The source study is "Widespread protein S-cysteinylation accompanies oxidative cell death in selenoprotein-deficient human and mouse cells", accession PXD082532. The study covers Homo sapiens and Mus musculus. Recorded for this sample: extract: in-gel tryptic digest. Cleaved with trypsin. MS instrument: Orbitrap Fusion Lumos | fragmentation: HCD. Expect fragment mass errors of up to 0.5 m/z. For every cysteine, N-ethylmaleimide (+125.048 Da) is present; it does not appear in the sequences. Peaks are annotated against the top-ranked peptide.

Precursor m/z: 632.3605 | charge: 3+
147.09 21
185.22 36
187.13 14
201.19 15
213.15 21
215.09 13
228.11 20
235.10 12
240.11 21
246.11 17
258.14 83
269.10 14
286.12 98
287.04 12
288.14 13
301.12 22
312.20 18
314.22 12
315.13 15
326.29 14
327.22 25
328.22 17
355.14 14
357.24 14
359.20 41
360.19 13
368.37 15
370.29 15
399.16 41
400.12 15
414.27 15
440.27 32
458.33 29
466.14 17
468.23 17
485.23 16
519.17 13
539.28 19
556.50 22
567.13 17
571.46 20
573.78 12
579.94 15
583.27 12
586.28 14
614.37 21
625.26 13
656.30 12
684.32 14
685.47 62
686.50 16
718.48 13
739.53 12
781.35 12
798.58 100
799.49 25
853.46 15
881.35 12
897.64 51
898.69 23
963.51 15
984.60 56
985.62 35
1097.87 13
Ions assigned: y1 = 147.09, y2 = 246.11, y3 = 359.20, y4 = 458.33, y5 = 571.46, y6 = 685.47, y7 = 798.58, y8 = 897.64, y9 = 984.60, y10 = 1097.87, b2 = 286.12, b3 = 399.16, b6 = 684.32, b7-NH3 = 781.35, a2 = 258.14, a6 = 656.30, y3+i = 360.19, b3+i = 400.12, y6+i = 686.50, y7+i = 799.49, y8+i = 898.69, y9+i = 985.62
Candidate sequences:
#1 GCIVDANLSVLNLVIVK [99%]
Mods: only the fixed ones
Molecular formula: C85H147N21O25S
Calculated mass: 1894.0598 Da
Intensity explained: 54%
Cleavages seen: 13 of 16
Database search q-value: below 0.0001